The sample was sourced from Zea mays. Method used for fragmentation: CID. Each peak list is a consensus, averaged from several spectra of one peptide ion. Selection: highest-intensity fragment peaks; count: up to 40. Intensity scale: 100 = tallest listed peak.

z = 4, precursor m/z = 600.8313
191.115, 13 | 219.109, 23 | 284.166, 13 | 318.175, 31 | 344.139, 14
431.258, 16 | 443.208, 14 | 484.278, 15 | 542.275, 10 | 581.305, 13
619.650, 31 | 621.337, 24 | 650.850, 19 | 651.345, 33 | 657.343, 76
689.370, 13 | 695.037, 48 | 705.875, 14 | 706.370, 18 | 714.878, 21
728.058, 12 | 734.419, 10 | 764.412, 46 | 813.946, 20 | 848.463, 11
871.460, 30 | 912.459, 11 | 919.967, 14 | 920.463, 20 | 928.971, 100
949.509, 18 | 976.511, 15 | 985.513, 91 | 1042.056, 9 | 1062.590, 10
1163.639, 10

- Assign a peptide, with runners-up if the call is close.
  AFVILDDVVQHTLTNLHSIHK
ID confidence: 0.99
Other candidates: none found

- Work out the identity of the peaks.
  - y(16)^2+, 928.971
- y(17)^2+, 985.513
- y(17)^3+, 657.343
- y(18)^3+, 695.037
- y(13)^2+, 764.412
- y(16)^3+, 619.650
- b(3), 318.175
- y(15)^2+, 871.460
- y(5), 621.337
- b(2), 219.109
- y(12)^2+, 714.878
- y(16)-NH3^2+, 920.463
- y(14)^2+, 813.946
- y(11)^2+, 650.850
- b(19)^3+, 706.370
- y(8), 949.509
- b(4), 431.258
- y(17)-H2O^2+, 976.511
- y(4), 484.278
- y(12)-H2O^2+, 705.875
- y(16)-H2O^2+, 919.967
- int(LDDV), 443.208
- int(LDD), 344.139
- a(2), 191.115
- y(15)^3+, 581.305
- y(2), 284.166
- y(19)^3+, 728.058
- y(7), 848.463
- y(6), 734.419
- y(9), 1062.590
- y(10), 1163.639
- y(18)^2+, 1042.056

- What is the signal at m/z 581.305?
  The identity of the m/z 581.305 peak is y(15)^3+: the last 15 residues (DVVQHTLTNLHSIHK), charge 3+.

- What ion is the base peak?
  Peak at m/z 928.971, assigned y(16)^2+: the last 16 residues (DDVVQHTLTNLHSIHK), charge 2+.